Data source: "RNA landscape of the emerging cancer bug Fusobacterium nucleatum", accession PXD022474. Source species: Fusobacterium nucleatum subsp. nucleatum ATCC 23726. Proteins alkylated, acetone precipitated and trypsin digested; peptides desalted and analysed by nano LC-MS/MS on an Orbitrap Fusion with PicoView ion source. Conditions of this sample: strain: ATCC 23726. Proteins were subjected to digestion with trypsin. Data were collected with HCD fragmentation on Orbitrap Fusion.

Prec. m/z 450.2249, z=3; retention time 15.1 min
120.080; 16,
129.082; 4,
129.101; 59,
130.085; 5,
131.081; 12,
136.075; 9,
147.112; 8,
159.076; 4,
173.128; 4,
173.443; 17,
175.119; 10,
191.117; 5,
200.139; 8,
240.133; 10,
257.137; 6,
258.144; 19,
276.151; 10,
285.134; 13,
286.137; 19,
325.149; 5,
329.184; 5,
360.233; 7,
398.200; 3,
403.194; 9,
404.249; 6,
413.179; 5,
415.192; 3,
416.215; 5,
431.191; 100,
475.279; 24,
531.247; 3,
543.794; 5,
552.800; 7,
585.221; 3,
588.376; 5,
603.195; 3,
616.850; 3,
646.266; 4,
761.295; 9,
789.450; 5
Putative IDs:
* SAKEDDDLAKEK (confidence 0.99)
Precursor error: +0.8 ppm
Intensity explained: 40%
Bond coverage: 9 of 11
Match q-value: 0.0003
Fragment matches:
129.10: y1-H2O
130.09: y1-NH3
131.08: a2
147.11: y1
159.08: b2
258.14: y2-H2O
276.15: y2
329.18: int(AKE)
398.20: b4-H2O
404.25: y3
416.22: b4
475.28: y4
531.25: b5
588.38: y5
646.27: b6
761.30: b7